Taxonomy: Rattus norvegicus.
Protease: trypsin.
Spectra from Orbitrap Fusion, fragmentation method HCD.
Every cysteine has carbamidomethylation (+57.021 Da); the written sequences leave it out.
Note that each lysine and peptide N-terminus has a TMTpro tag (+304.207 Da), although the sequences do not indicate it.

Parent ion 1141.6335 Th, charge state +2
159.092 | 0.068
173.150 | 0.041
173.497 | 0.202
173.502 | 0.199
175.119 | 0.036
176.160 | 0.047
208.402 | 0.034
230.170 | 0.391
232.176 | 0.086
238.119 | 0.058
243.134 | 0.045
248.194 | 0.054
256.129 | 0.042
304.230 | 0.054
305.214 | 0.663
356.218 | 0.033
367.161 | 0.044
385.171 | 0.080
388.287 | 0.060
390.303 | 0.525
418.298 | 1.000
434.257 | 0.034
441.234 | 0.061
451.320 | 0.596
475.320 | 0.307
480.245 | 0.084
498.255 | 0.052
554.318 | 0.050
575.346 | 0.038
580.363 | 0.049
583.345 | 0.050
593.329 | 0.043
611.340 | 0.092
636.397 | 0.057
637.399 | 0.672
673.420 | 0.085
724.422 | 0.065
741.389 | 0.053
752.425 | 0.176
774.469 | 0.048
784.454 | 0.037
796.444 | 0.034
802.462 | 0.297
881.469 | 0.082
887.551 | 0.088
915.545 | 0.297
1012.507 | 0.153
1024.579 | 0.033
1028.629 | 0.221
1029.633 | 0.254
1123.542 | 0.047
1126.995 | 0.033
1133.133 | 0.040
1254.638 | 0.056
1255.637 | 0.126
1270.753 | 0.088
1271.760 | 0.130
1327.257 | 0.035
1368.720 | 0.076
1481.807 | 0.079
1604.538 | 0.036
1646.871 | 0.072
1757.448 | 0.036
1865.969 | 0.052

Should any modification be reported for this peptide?
The answer is no.

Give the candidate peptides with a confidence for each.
{"IGPTELLIEMEDWK": 0.99}

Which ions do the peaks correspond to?
  451.32 y1+
  637.40 y2+
  752.43 y3+
  881.47 y4+
  1012.51 y5+
  1254.64 y7+
  418.30 b1+
  475.32 b2+
  673.42 b4+
  802.46 b5+
  915.55 b6+
  1028.63 b7+
  1270.75 b9+
  1123.54 y6-H2O+
  784.45 b5-H2O+
  390.30 a1+
  774.47 a5+
  887.55 a6+
  238.12 internal GPT-H2O
  243.13 internal EL
  256.13 internal GPT
  356.22 internal ELL
  385.17 internal GPTE
  441.23 internal PTEL
  554.32 internal PTELL
  159.09 Imm-W
  305.21 tag ion
  1029.63 b7+ iso1
  1271.76 b9+ iso1

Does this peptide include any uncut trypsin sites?
Missed cleavages: none.